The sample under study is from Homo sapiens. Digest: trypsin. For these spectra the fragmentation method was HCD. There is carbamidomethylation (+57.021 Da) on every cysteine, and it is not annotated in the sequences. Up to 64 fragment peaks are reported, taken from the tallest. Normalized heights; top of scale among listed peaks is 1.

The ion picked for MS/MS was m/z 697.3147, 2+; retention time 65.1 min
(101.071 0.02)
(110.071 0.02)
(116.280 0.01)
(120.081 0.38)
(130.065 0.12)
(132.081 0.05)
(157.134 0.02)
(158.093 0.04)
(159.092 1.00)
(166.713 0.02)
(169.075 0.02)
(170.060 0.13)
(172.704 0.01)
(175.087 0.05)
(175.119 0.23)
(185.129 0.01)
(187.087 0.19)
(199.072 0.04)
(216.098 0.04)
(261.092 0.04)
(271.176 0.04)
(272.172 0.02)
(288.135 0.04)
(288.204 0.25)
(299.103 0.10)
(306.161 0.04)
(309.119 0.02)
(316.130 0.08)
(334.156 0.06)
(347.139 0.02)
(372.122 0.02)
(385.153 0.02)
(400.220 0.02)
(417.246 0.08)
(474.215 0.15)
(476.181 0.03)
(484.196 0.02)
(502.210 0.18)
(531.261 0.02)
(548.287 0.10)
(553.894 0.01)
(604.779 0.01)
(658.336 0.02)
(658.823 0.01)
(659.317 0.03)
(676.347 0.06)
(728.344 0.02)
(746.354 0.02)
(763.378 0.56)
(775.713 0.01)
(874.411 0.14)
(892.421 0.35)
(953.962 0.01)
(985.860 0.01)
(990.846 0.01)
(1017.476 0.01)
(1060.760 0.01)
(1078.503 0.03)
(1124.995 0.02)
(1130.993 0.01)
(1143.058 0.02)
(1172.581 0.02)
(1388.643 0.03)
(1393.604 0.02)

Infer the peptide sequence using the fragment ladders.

The precursor m/z of 697.3147 at charge 2+ translates to a neutral mass of 1392.615 Da.

y ladder, read from the C-terminal end, beginning with water plus a proton (19.018):
y1 175.119: +156.101 = R
y2 288.204: +113.085 = L/I
y3 417.246: +129.042 = E
y4 548.287: +131.041 = M
y5 676.347: +128.060 = Q
y6 763.378: +87.031 = S
y7 892.421: +129.043 = E
y8 1078.503: +186.082 = W
From: last y ion; to: whole peptide (MH+); difference: 315.12 = a gap, perhaps E + W

b fragments, read from the N-terminus, starting with one proton (1.007):
b ion 316.130: +315.123 = a gap, perhaps E + W
b ion 502.210: +186.080 = W

Reading, N- to C-terminus: [gap 315.123]WESQMELR (unresolved stretches are given as masses). Read L as L or I.

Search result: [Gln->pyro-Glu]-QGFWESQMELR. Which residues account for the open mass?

315.123 = [Gln->pyro-Glu]-QGF (calculated 315.122)
Whole peptide: calculated 1392.613 Da, measured 1392.615.

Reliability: 0.99
Assigned peaks: 159.092 = immonium W, 763.378 = y6, 120.081 = immonium F, 892.421 = y7, 288.204 = y2, 175.119 = y1, 502.210 = b4, 474.215 = a4, 874.411 = y7-H2O, 548.287 = y4, 299.103 = b3-NH3, 316.130 = b3, 417.246 = y3, 676.347 = y5, 334.156 = int(FW), 271.176 = y2-NH3, 158.093 = y1-NH3, 288.135 = a3, 306.161 = int(FW-CO), 261.092 = int(ME), 216.098 = int(SQ), 476.181 = int(ESQM), 1078.503 = y8, 659.317 = y5-NH3, 746.354 = y6-NH3, 484.196 = b4-H2O, 658.336 = y5-H2O, 531.261 = y4-NH3, 400.220 = y3-NH3, 347.139 = int(SQM), 101.071 = immonium Q, 604.779 = y9-NH3++